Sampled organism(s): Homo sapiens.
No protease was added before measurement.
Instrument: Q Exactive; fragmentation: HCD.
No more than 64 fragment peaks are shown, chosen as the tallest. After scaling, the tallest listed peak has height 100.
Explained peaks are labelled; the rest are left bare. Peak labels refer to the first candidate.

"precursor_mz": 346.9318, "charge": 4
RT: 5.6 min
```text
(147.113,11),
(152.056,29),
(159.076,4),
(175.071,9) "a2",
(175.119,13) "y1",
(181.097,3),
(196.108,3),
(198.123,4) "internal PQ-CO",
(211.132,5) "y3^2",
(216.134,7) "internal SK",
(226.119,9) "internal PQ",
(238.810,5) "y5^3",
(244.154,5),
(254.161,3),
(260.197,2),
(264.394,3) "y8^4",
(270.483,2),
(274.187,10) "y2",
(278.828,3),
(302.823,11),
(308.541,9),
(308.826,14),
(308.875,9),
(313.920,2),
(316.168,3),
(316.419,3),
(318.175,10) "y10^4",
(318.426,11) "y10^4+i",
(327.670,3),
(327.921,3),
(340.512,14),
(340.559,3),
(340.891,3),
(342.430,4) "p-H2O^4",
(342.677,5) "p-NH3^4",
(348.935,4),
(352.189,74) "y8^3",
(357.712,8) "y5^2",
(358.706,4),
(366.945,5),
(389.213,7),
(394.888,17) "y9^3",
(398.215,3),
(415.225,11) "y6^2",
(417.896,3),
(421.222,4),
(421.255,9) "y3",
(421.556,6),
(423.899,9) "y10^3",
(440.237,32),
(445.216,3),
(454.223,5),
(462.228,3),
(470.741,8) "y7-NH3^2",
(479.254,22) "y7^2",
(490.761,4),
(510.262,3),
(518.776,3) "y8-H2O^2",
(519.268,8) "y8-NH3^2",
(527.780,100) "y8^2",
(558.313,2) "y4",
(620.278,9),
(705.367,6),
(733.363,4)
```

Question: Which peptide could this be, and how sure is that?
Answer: DSKPQDRHFVR, 99%